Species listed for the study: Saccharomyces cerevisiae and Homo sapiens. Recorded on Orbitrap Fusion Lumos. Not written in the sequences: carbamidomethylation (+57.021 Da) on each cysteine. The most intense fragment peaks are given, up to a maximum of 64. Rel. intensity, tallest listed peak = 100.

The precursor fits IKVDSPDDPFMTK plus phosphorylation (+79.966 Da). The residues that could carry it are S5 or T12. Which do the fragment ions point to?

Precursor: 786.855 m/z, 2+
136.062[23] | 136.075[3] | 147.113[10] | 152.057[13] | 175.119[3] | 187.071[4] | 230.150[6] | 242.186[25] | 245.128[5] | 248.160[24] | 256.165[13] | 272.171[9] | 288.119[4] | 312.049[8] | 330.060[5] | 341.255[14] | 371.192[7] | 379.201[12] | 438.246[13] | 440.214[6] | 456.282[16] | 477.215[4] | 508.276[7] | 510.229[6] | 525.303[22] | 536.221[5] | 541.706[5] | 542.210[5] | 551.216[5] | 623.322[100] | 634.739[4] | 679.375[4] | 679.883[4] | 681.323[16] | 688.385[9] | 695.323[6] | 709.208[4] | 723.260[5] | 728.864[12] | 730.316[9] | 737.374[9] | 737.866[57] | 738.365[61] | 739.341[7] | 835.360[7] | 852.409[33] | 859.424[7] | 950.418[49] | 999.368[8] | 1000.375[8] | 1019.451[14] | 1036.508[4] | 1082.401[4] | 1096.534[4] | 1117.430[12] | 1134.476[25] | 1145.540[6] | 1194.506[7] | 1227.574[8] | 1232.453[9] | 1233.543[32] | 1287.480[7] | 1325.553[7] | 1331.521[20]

S5 carries the modification: IKVDS[Phospho]PDDPFMTK. For y2 at 248.160, y3 at 379.201 and b10 at 1194.506, S5 gives a match and placement on T12 gives none.

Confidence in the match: 0.99
Peak labels: 147.11 y1; 230.15 y2-18; 242.19 b2; 245.13 internal PF; 248.16 y2; 341.26 b3; 379.20 y3; 456.28 b4; 477.22 internal PFMT; 510.23 y9-98^2; 525.30 b5-98; 623.32 y5; 681.32 y12-98^2; 730.32 y12^2; 737.87 precursor-98^2; 738.37 precursor-98^2 isotope; 835.36 b7; 852.41 b8-98; 1019.45 y9-98; 1096.53 b10-98; 1117.43 y9; 1134.48 y10-98; 1194.51 b10; 1227.57 b11-98; 1232.45 y10; 1233.54 y11-98; 1325.55 b11; 1331.52 y11